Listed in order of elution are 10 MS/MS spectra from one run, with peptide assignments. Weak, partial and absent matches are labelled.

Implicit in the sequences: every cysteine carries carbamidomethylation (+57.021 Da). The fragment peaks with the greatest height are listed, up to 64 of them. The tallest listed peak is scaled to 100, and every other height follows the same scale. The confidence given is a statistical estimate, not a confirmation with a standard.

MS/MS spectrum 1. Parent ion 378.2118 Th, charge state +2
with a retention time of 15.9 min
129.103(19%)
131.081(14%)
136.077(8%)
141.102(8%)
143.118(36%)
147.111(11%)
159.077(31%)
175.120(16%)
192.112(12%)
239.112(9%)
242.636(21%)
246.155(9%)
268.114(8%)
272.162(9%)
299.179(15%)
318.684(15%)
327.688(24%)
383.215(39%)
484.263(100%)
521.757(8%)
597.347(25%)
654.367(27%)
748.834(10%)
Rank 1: TGLTHAR
Confidence: high
Not ruled out: -
Modified residues: none
Peak labels: y1 +R (175.120), y2 +A (246.155), y3 +H (383.215), y4 +T (484.263), y4^2 (242.636), y5 +L (597.347), y5^2 (299.179), y6 +G (654.367), y6^2 (327.688), b2 +TG (159.077), b3 +L (272.162), y6-18^2 (318.684), a2 (131.081), internal TH (239.112)

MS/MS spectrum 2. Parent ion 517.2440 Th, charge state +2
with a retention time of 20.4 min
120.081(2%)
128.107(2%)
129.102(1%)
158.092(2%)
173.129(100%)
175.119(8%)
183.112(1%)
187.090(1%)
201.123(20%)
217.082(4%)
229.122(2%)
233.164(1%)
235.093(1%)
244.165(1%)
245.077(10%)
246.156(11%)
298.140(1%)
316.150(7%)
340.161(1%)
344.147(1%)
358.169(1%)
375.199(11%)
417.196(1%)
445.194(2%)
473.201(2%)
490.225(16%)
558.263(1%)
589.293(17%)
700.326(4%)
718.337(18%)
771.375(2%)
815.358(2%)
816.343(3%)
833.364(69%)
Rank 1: SLDEVDEAR
Confidence: high
Not ruled out: -
Modified residues: none
Peak labels: y1 +R (175.119), y2 +A (246.156), y3 +E (375.199), y4 +D (490.225), y5 +V (589.293), y6 +E (718.337), y7 +D (833.364), b2 +SL (201.123), b3 +D (316.150), b4 +E (445.194), y1-17 (158.092), y3-17 (358.169), y4-17 (473.201), y6-18 (700.326), y7-18 (815.358), y7-17 (816.343), b2-18 (183.112), b3-18 (298.140), a2 (173.129), a4 (417.196), internal DE-28 (217.082), internal DE (245.077), internal DEV (344.147)

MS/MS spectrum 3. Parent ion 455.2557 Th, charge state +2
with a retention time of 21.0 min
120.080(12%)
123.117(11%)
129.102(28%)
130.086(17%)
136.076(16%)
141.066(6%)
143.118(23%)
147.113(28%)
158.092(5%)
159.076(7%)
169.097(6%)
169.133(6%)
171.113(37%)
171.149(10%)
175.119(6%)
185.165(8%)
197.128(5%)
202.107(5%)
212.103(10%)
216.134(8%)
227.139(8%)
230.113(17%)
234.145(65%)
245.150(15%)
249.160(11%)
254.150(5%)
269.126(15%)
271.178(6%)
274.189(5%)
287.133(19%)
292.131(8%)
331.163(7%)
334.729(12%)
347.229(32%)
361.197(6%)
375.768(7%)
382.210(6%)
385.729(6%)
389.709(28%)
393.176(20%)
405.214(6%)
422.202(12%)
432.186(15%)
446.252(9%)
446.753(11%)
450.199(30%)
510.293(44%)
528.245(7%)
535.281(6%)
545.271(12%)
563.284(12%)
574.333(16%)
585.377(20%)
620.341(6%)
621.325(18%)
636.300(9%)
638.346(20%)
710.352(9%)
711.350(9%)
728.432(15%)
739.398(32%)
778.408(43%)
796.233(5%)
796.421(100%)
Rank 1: LGTQYISK
Confidence: high
Not ruled out: -
Modified residues: none
Peak labels: y1 +K (147.113), y2 +S (234.145), y3 +I (347.229), y4 +Y (510.293), y5 +Q (638.346), y6 +T (739.398), y7 +G (796.421), b2 +LG (171.113), b5 +TQY (563.284), y1-18 (129.102), y1-17 (130.086), y2-18 (216.134), y5-18 (620.341), y5-17 (621.325), y6-18^2 (361.197), y7-18 (778.408), y7-18^2 (389.709), b3-18 (254.150), b4-18 (382.210), b5-18 (545.271), a2 (143.118), prec-18^2 (446.252), internal GT-18 (141.066), internal GT (159.076), internal TQ-18 (212.103), internal TQ (230.113), internal GTQ-18 (269.126), internal GTQ (287.133), internal QY (292.131), internal TQY (393.176), internal QYI (405.214), internal GTQY (450.199), immonium Y (136.076)

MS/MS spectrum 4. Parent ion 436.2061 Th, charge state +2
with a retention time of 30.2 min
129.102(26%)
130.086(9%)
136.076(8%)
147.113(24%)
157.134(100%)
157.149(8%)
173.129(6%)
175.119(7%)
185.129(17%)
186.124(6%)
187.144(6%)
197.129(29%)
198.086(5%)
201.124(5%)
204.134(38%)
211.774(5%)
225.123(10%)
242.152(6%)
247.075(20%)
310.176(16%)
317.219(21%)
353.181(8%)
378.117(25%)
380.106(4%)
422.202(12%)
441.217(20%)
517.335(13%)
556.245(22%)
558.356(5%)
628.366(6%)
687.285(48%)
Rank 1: ALMDMYK
Confidence: high
Not ruled out: -
Modified residues: none
Peak labels: y1 +K (147.113), y2 +Y (310.176), y3 +M (441.217), y4 +D (556.245), y5 +M (687.285), b2 +AL (185.129), y1-18 (129.102), y1-17 (130.086), a2 (157.134), internal MD (247.075), internal MDM (378.117), immonium Y (136.076)

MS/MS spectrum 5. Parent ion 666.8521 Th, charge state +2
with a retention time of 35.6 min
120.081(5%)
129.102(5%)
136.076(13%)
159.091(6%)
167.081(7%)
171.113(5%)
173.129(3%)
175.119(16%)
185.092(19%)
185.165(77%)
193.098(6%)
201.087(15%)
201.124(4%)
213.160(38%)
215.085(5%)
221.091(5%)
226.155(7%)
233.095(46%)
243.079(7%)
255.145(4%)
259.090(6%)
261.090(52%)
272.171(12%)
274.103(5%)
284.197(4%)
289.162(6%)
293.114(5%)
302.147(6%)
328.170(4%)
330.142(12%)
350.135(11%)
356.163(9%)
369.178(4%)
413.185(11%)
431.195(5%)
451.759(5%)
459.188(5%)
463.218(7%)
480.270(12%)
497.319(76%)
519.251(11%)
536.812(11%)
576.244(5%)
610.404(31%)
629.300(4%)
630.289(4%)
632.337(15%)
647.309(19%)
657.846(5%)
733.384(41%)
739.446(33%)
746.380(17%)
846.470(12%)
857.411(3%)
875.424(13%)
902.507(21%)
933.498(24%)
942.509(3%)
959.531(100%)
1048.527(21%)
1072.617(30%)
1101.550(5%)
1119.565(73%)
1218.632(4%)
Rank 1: EMIGYEIPKPR
Confidence: high
Not ruled out: -
Modified residues: none
Peak labels: y1 +R (175.119), y2 +P (272.171), y4 +PK (497.319), y5 +I (610.404), y6 +E (739.446), y7 +Y (902.507), y7^2 (451.759), y8 +G (959.531), y8^2 (480.270), y9 +I (1072.617), y9^2 (536.812), b2 +EM (261.090), b4 +IG (431.195), y2-17 (255.145), y8-17 (942.509), b2-18 (243.079), b3-18 (356.163), b4-18 (413.185), b5-18 (576.244), a2 (233.095), prec-18^2 (657.846), internal IG (171.113), internal GY-28 (193.098), internal GY (221.091), internal PK (226.155), internal YE (293.114), internal GYE (350.135), internal IGYE (463.218), immonium Y (136.076)

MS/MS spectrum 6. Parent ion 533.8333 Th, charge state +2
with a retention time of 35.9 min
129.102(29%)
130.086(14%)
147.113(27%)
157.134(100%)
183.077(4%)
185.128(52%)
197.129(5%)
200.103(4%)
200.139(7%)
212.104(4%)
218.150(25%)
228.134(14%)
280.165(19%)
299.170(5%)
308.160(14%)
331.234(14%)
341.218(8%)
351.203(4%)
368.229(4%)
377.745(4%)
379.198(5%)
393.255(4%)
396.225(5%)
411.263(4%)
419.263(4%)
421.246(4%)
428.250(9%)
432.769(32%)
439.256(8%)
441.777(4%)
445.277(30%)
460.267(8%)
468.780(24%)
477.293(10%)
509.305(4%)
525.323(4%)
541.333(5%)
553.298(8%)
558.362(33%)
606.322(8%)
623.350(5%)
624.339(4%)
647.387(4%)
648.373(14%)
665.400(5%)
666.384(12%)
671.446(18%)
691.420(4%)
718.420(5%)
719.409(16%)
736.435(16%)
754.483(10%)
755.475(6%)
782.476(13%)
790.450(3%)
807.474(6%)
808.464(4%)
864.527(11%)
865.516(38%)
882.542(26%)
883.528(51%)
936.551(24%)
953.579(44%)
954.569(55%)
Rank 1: IAQT(-h2o)LLNLAK
Confidence: fairly high
Not ruled out: -
Modified residues: dehydration on T4
Peak labels: y1 +K (147.113), y2 +A (218.150), y3 +L (331.234), y4 +N (445.277), y5 +L (558.362), y6 +L (671.446), y7 +T(-h2o) (754.483), y7^2 (377.745), y8 +Q (882.542), y8^2 (441.777), y9 +A (953.579), y9^2 (477.293), b2 +IA (185.128), b4 +QT(-h2o) (396.225), b5 +L (509.305), b7 +LN (736.435), y1-18 (129.102), y1-17 (130.086), y2-18 (200.139), y4-17 (428.250), y5-17 (541.333), y8-18 (864.527), y8-17 (865.516), y8-18^2 (432.769), y9-17 (936.551), y9-17^2 (468.780), b4-17 (379.198), b7-18 (718.420), b7-17 (719.409), a2 (157.134), a4 (368.229), prec-17^2 (525.323), internal T(-h2o)L (197.129), internal AQ (200.103), internal QT(-h2o) (212.104), internal LN (228.134), internal NLA (299.170), internal LLN (341.218)

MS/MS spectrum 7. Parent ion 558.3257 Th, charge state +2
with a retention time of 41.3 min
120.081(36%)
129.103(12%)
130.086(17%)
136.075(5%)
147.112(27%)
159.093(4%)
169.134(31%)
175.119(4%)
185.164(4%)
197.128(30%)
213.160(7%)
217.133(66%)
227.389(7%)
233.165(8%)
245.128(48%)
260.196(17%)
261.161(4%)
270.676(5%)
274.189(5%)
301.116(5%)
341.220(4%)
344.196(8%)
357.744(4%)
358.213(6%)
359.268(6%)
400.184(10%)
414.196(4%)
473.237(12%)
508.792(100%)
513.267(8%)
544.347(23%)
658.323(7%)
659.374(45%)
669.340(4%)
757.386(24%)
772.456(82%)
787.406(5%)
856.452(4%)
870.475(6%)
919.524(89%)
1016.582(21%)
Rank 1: VPFLDGQVIK
Confidence: high
Not ruled out: -
Modified residues: none
Peak labels: y1 +K (147.112), y2 +I (260.196), y3 +V (359.268), y5 +GQ (544.347), y6 +D (659.374), y7 +L (772.456), y8 +F (919.524), y9 +P (1016.582), y9^2 (508.792), b2 +VP (197.128), b3 +F (344.196), b7 (757.386), b8 +V (856.452), y1-18 (129.103), y1-17 (130.086), a2 (169.134), internal VI-28 (185.164), internal VI (213.160), internal PF-28 (217.133), internal FL-28 (233.165), internal PF (245.128), internal FL (261.161), internal DGQ (301.116), internal QVI (341.220), internal PFL (358.213), internal DGQV (400.184), internal LDGQ (414.196), internal PFLD (473.237), internal PFLDGQ (658.323), immonium F (120.081)

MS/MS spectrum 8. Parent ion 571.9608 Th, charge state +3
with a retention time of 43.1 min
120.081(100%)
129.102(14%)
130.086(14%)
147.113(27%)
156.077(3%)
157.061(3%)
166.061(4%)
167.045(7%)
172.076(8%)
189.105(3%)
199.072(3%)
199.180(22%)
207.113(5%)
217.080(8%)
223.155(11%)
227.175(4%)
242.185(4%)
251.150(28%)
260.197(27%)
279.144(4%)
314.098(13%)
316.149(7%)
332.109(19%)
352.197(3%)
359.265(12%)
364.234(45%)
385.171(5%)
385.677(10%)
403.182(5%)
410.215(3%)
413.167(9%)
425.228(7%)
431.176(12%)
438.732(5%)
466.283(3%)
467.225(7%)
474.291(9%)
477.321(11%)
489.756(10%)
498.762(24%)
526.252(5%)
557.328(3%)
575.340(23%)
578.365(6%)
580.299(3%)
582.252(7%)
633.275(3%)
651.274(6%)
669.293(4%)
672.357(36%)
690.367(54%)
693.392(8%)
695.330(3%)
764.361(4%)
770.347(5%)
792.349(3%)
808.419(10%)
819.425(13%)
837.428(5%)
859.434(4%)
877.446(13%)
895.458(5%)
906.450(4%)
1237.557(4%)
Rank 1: IIHLTDDS(-h2o)FDTDVLK
Confidence: low
Not ruled out: IIHLTDDSFD(-h2o)TDVLK [low]
Peak labels (top candidate): y1 +K (147.113), y2 +L (260.197), y3 +V (359.265), y4 +D (474.291), y5 +T (575.340), y6 +D (690.367), y7 +F (837.428), y8 +S(-h2o) (906.450), y11 +TDD (1237.557), b2 +II (227.175), b3 +H (364.234), b4 +L (477.321), b5 +T (578.365), b6 +D (693.392), b7 +D (808.419), b8 +S(-h2o) (877.446), y1-18 (129.102), y1-17 (130.086), y2-18 (242.185), y5-18 (557.328), y6-18 (672.357), y7-18 (819.425), y7-18^2 (410.215), b8-18 (859.434), a2 (199.180), internal TD-18 (199.072), internal TD (217.080), internal IH-28 (223.155), internal IH (251.150), internal TDD-18 (314.098), internal TDV (316.149), internal TDD (332.109), internal HLT (352.197), internal DTDV (431.176), internal HLTD (467.225), immonium F (120.081)

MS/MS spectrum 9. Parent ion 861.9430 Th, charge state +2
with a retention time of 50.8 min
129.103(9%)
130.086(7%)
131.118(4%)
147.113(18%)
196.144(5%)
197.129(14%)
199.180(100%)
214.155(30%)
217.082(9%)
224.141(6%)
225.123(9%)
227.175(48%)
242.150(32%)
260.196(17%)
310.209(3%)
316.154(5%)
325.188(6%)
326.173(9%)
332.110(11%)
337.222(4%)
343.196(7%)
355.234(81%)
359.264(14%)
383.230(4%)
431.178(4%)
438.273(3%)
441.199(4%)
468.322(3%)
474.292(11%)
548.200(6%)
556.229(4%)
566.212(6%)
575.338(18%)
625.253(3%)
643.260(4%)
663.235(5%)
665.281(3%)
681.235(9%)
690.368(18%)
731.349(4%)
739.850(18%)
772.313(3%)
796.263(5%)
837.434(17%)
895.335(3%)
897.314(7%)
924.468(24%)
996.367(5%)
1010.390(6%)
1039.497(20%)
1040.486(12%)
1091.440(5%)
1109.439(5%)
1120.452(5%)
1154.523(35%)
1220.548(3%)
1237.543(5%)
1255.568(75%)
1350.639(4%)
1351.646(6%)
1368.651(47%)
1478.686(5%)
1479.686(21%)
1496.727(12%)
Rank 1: IIQLTDDSFDTDVLK
Confidence: medium
Not ruled out: -
Peak labels: y1 +K (147.113), y2 +L (260.196), y3 +V (359.264), y4 +D (474.292), y5 +T (575.338), y6 +D (690.368), y7 +F (837.434), y8 +S (924.468), y9 +D (1039.497), y10 +D (1154.523), y11 +T (1255.568), y12 +L (1368.651), b2 +II (227.175), b3 +Q (355.234), b4 +L (468.322), y1-18 (129.103), y1-17 (130.086), y12-18 (1350.639), y13-18 (1478.686), y13-17 (1479.686), y13-18^2 (739.850), b3-18 (337.222), a2 (199.180), internal IQ-28 (214.155), internal TD (217.082), internal IQ (242.150), internal QLT-18 (325.188), internal TDD (332.110), internal QLT (343.196), internal DTDV (431.178), y12-18 M+1 (1351.646)

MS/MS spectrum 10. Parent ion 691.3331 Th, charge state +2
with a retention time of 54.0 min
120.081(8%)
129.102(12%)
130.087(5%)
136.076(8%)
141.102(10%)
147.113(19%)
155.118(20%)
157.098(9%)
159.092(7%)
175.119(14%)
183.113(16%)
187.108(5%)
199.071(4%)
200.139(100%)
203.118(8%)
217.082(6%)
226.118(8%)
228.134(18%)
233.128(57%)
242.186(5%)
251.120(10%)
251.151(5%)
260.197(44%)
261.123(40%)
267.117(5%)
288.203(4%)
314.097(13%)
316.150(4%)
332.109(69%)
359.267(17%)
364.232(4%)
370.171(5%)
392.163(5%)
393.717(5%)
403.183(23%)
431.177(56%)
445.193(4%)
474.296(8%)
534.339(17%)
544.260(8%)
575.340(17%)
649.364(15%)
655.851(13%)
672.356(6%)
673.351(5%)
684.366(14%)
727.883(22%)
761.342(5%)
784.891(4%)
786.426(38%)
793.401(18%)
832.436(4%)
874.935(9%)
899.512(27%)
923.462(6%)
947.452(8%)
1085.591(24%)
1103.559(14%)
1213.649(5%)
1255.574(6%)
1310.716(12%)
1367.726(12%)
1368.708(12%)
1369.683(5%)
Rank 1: FMGVDELQVGMR
Confidence: low
Not ruled out: -
Peak labels: y1 +R (175.119), y7 (832.436), y8 +D (947.452), y10 +GV (1103.559), a2 (251.120), immonium F (120.081)

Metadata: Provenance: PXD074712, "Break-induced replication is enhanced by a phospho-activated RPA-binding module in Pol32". Species in the dataset: Escherichia coli and Saccharomyces cerevisiae. Sample details: material: recombinant Trx-Pol32 RBM (aa 248-264) fusion protein expressed in E. coli; treatment: in vitro kinase reaction with TAP-tagged Cdc5. Proteolysis: trypsin. The peptide ions were fragmented by HCD; the mass spectrometer was Orbitrap Exploris 480.